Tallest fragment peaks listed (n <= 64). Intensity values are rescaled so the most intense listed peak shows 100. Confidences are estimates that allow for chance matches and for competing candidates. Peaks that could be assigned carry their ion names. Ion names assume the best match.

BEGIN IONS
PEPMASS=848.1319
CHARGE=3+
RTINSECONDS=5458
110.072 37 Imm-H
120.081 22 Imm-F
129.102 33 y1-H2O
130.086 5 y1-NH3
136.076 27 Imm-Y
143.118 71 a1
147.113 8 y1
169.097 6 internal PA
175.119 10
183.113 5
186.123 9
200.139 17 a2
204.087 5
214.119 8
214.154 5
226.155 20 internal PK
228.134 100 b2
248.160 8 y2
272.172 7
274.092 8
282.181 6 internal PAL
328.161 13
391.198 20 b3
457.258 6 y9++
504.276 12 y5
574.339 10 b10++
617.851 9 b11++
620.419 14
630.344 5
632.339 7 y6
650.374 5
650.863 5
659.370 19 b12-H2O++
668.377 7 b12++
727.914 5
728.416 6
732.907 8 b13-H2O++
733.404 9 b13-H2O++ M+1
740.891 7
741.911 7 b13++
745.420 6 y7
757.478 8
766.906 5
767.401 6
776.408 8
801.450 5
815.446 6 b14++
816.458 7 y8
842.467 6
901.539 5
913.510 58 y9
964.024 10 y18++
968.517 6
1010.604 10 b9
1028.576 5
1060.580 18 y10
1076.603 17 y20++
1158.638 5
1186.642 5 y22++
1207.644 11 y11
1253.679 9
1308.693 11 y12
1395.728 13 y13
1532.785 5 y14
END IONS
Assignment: [+57.0215]-IGYPKPALLHSTFFPALQGAQTK
Match confidence: 0.80
Runners-up: n/a
Observed mass: 2541.374 Da

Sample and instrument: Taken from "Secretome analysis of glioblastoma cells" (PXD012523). Species sampled: Homo sapiens. Experimental condition: strain: LN308 glioblastoma cell line; material: conditioned medium (secretome); medium: serum-free DMEM; extract: ethanol-precipitated proteins, tryptic digest. Protease for the digest: trypsin. The peptide ions were fragmented by HCD; the mass spectrometer was Q Exactive.